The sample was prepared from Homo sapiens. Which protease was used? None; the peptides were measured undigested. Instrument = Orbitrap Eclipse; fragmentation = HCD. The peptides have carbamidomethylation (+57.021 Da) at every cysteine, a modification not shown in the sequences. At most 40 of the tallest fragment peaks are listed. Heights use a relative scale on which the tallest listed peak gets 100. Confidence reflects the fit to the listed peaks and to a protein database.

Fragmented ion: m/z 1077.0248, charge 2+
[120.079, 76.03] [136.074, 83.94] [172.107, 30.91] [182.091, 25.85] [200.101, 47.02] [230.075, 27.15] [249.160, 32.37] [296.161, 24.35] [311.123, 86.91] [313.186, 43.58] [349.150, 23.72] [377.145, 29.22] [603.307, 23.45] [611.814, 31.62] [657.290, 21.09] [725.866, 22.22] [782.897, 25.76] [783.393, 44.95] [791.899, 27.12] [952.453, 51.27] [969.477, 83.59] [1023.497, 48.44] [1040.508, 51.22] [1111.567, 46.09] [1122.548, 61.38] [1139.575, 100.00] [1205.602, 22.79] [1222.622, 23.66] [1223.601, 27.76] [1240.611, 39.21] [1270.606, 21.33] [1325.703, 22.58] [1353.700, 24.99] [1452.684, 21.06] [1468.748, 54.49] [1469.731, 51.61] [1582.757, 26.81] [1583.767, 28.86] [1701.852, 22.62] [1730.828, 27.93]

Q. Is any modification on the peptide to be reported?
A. No modification to report.

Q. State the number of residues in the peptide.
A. Length: 20 residues.

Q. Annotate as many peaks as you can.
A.
| m/z | ion |
|---|---|
| 1139.58 | b11 |
| 311.12 | y2 |
| 136.07 | immonium Y |
| 969.48 | b9 |
| 120.08 | immonium F |
| 1122.55 | b11-NH3 |
| 1468.75 | b14 |
| 952.45 | b9-NH3 |
| 1040.51 | b10 |
| 1023.50 | b10-NH3 |
| 200.10 | b2 |
| 783.39 | b16-NH3++ |
| 313.19 | b3 |
| 1240.61 | b12 |
| 611.81 | b12-H2O++ |
| 172.11 | a2 |
| 377.15 | internal DGGF |
| 1583.77 | b16 13C |
| 1223.60 | b12-NH3 |
| 230.08 | internal DGG |
| 791.90 | b16++ |
| 1582.76 | b16 |
| 182.09 | b2-H2O |
| 782.90 | b16-H2O++ |
| 1353.70 | b13 |
| 296.16 | b3-NH3 |
| 1222.62 | b12-H2O |
| 725.87 | b14-H2O++ |

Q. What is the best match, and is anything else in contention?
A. QAIAENRADAVTLDGGFIYE
Probability: 99%
Competing matches: none in contention